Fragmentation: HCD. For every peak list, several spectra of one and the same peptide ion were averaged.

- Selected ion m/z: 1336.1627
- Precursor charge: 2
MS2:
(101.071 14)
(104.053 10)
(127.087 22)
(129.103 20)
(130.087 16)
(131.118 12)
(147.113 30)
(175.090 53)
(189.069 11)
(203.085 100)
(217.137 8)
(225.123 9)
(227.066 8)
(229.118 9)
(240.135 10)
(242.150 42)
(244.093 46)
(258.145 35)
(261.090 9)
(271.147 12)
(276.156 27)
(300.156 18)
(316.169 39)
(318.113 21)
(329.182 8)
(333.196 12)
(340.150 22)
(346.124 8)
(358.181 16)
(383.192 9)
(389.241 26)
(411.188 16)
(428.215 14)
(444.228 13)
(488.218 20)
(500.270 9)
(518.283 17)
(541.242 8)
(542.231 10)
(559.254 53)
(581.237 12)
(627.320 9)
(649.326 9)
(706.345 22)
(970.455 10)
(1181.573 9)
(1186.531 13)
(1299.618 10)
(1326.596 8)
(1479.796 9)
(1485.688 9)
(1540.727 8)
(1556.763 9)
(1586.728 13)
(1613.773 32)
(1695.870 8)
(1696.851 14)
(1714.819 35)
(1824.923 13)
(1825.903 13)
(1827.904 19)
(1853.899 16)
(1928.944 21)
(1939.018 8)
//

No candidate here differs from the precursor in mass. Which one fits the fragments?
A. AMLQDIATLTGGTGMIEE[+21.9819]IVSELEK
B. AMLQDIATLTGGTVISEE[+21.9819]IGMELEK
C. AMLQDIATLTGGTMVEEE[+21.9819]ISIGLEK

Candidate B. For the b and y ions, the match counts are 13 for A, 18 for B and 12 for C.

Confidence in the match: firm
Assigned peaks: [(203.085, "b(2)"), (559.254, "b(5)"), (175.090, "a(2)"), (244.093, "int(QD)"), (242.150, "int(LQ)"), (316.169, "b(3)"), (258.145, "y(2)-H2O"), (1714.819, "y(16)"), (1613.773, "y(15)"), (147.113, "y(1)"), (276.156, "y(2)"), (389.241, "y(3)"), (706.345, "y(6)"), (1928.944, "y(18)"), (318.113, "int(GME)"), (129.103, "y(1)-H2O"), (488.218, "int(MLQD)"), (1827.904, "y(17)"), (300.156, "int(DIA)"), (518.283, "y(4)"), (130.087, "y(1)-NH3"), (101.071, "imm Q"), (428.215, "int(QDIA)"), (1186.531, "y(10)"), (444.228, "b(4)"), (189.069, "int(GM)"), (970.455, "y(8)"), (104.053, "imm M"), (542.231, "b(5)-NH3"), (1299.618, "y(11)"), (229.118, "int(DI)"), (500.270, "y(4)-H2O"), (1556.763, "y(14)"), (649.326, "y(5)"), (261.090, "int(ME)"), (541.242, "b(5)-H2O"), (329.182, "int(LTGG)")]